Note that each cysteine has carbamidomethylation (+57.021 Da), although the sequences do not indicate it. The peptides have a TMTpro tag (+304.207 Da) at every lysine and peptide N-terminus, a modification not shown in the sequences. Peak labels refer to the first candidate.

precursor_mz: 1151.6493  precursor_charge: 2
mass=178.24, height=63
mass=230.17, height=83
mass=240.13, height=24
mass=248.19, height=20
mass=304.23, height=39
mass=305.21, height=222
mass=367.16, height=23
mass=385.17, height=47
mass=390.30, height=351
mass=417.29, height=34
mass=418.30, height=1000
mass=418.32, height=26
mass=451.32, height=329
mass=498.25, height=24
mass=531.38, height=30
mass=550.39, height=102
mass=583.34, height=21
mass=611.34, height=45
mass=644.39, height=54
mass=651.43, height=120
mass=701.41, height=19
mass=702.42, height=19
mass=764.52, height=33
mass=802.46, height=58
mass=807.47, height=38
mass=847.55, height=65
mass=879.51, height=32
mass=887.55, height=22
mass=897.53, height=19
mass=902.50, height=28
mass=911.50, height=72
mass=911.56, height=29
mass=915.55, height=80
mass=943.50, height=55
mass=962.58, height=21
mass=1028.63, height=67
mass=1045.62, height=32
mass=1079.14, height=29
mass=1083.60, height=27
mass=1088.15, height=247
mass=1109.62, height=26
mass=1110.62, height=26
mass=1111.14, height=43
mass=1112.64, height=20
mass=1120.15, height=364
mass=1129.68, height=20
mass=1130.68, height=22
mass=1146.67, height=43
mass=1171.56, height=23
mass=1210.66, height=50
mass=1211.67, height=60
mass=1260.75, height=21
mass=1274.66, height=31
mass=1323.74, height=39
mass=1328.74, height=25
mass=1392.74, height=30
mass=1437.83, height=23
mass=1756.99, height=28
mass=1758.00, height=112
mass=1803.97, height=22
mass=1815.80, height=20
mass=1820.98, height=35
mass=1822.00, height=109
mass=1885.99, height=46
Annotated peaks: 451.32 [y_1 +K]; 550.39 [y_2 +V]; 651.43 [y_3 +T]; 764.52 [y_4 +L]; 911.56 [y_5 +M(ox)]; 1274.66 [y_8 +TM(ox)D]; 418.30 [b_1 +I]; 644.39 [b_3 +PE]; 701.41 [b_4 +G]; 802.46 [b_5 +T]; 915.55 [b_6 +I]; 1028.63 [b_7 +L]; 1129.68 [b_8 +T]; 847.55 [y_5-CH4SO]; 962.58 [y_6-CH4SO]; 1109.62 [y_7-CH4SO]; 1210.66 [y_8-CH4SO]; 1323.74 [y_9-CH4SO]; 1820.98 [y_14-CH4SO]; 897.53 [b_6-H2O]; 390.30 [a_1]; 887.55 [a_6]; 385.17 [internal-PEGT]; 498.25 [internal-PEGTI]; 611.34 [internal-PEGTIL]; 305.21 [tag ion]; 1110.62 [y_7-CH4SO 13C]; 1130.68 [b_8 13C]; 1211.67 [y_8-CH4SO 13C]
Matches:
1. IPEGTILTM(ox)DM(ox)LTVK, 0.99
Modified residues: oxidation on M9 and oxidation on M11
Elemental formula: C89[13C]14H178N18[15N]4O31S2
Theoretical neutral mass: 2301.2821 Da
Cleavages seen: 12 of 14
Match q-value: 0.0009
Source protein: N-acetylneuraminate-9-phosphate synthase (NANS, Q9NR45)
Location: 301-315
Residues whose order the peaks leave open: P2-E3, M9-D10

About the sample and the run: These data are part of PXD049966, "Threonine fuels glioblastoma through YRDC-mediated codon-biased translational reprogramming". Origin (species): Homo sapiens. Recorded for this sample: strain: GSC456; material: glioblastoma stem cells; health: glioblastoma; fraction: 04. Digestion: trypsin. Spectra were acquired by HCD fragmentation; the instrument was Orbitrap Fusion Lumos.